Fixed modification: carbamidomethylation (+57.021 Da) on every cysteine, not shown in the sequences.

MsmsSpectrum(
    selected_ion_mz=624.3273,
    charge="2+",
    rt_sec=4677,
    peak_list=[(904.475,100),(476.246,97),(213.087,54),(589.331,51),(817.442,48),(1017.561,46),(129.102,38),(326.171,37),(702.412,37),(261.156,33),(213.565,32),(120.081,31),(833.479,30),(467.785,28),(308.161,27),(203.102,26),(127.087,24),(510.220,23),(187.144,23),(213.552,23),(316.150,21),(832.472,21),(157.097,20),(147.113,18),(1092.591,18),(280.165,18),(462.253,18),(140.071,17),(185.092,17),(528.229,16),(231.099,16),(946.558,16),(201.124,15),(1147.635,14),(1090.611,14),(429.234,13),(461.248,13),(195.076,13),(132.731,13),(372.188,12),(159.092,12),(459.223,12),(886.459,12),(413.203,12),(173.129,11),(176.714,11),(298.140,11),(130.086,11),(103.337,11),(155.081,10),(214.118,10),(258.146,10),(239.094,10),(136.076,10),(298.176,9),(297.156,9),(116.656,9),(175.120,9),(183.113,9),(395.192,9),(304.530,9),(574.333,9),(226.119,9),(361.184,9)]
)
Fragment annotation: [(129.10, "y1-H2O"), (130.09, "y1-NH3"), (147.11, "y1"), (173.13, "internal LS-CO"), (183.11, "internal LS-H2O"), (201.12, "internal LS"), (203.10, "a2"), (213.09, "b2-H2O"), (231.10, "b2"), (261.16, "y2"), (298.14, "internal LSD-H2O"), (316.15, "internal LSD"), (326.17, "b3-H2O"), (372.19, "y3-NH3"), (413.20, "b4-H2O"), (429.23, "internal LSDL"), (459.22, "y4-NH3"), (476.25, "y4"), (528.23, "b5-H2O"), (589.33, "y5"), (702.41, "y6"), (817.44, "y7"), (886.46, "y8-H2O"), (904.48, "y8"), (1017.56, "y9")]
Peptide call: ETLSDLLSQNK - almost certain
Mods: none
Molecular formula: C52H90N14O21
Calculated mass: 1246.6405 Da
Precursor error: -0.4 ppm
Taxon: Stylophora pistillata
Measured neutral mass: 1246.640 Da

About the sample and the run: Origin (species): Stylophora pistillata. Sample conditions: material: skeleton (cleaned skeletal powder); treatment: BS3 cross-linking; extract: EDTA-soluble skeletal organic matrix. Proteolysis was carried out with trypsin. Mass spectrometer: Q Exactive HF.